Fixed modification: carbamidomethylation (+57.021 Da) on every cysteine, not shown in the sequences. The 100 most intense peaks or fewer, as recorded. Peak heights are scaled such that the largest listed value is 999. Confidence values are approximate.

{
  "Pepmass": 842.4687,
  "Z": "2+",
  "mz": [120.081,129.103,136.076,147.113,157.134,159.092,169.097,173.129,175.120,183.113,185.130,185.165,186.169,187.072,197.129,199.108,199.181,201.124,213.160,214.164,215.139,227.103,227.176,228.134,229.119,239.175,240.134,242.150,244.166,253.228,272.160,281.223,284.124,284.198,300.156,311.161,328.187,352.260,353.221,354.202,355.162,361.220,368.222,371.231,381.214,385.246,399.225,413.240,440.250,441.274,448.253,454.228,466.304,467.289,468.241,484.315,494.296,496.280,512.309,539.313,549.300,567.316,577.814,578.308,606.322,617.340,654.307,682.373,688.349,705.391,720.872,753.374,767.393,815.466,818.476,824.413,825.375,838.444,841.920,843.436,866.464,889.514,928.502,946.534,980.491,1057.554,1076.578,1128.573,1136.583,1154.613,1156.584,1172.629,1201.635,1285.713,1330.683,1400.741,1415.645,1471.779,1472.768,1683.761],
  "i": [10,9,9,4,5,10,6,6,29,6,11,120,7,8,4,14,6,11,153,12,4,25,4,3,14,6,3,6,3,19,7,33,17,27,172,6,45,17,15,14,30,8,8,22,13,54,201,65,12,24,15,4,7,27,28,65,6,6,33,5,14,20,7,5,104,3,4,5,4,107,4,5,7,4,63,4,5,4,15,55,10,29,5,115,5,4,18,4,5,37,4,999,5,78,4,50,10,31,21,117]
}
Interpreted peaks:
y1: 175.12
y3: 361.22
y4: 448.25
y5: 549.30
y6: 606.32
y7: 705.39
y8: 818.48
y9: 889.51
y10: 946.53
y12: 1172.63
y13: 1285.71
y14: 1400.74
y15: 1471.78
b2: 213.16
b3: 284.20
b4: 399.23
b5: 512.31
b9: 866.46
y12-H2O: 1154.61
y12-H2O^2: 577.81
y12-NH3^2: 578.31
b4-H2O: 381.21
b5-H2O: 494.30
a2: 185.17
a4: 371.23
a5: 484.32
int LA-CO: 157.13
int LA: 185.13
int AD: 187.07
int PE-CO: 199.11
int DL-CO: 201.12
int PE: 227.10
int DL: 229.12
int GAI: 242.15
int PEG: 284.12
int LAD: 300.16
int PEGA: 355.16
int LADL: 413.24
int PEGAIV: 567.32
a2 13C: 186.17
b2 13C: 214.16
Top hit: VLADLPEGAIVGTSSVR (99%)
Elemental formula: C73H126N20O25 | Monoisotopic mass: 1682.9203 Da | Error: +1.5 ppm | Intensity explained: 79% | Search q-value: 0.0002 | Source protein: Porphobilinogen deaminase (SMACR_07975, A0A8S8ZMP3) | Residues: 124-140 | Order not fixed by the main ion series: V1-L2, P6-E7, S15-V16

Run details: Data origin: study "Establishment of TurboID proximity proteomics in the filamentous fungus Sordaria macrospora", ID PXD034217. Species of origin: Sordaria macrospora. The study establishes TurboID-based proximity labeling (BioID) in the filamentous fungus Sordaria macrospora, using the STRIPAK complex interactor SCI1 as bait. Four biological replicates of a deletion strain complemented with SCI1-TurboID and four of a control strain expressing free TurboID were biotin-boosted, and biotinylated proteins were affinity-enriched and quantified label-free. Conditions of this sample: material: mycelium; medium: Sordaria Westergaard's medium with 50 nM biotin and 40 mg/L arginine; time: 4 days growth; treatment: biotin boost 10 µM, 30 min; extract: biotin affinity purification (Strep-Tactin). The proteins underwent trypsin digestion. Instrument of acquisition: Q Exactive HF. Processing: isotope clusters collapsed and converted to charge 1; other peaks left as measured.